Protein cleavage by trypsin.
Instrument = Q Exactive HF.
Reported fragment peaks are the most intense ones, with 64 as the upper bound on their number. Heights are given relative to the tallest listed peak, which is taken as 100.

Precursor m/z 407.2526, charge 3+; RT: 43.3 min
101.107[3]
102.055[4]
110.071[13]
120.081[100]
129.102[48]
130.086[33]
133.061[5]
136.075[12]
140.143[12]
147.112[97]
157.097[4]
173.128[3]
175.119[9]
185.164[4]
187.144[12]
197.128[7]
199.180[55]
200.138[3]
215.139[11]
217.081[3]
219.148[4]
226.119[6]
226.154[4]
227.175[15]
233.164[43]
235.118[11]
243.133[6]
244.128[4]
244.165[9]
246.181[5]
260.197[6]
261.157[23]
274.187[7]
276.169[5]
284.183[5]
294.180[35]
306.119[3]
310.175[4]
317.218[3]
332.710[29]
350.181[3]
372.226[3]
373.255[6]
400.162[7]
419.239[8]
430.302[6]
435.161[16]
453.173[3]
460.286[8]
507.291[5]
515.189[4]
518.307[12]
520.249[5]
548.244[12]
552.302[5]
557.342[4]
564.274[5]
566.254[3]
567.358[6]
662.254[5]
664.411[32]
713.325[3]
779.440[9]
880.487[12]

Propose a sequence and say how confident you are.
LIITDPHIAVK (confident, 99%)

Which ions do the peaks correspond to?
immonium K (101.107), immonium H (110.071), y1-H2O (129.102), y1-NH3 (130.086), y1 (147.112), a2 (199.180), b2 (227.175), y2 (246.181), y5²⁺ (284.183), y3 (317.218), y6²⁺ (332.710), int PHIA (419.239), y4 (430.302), int PHIAV (518.307), y5 (567.358), y6 (664.411), y7 (779.440), y8 (880.487)

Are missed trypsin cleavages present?
Count: 0.

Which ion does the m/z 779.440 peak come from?
m/z 779.440, ion y7, the last 7 residues (DPHIAVK), charge 1+.

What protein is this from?
Cytochrome P450 monooxygenase aclC-like (LOC116300856, A0A6P8IG09, Actinia tenebrosa), residues 75 to 85.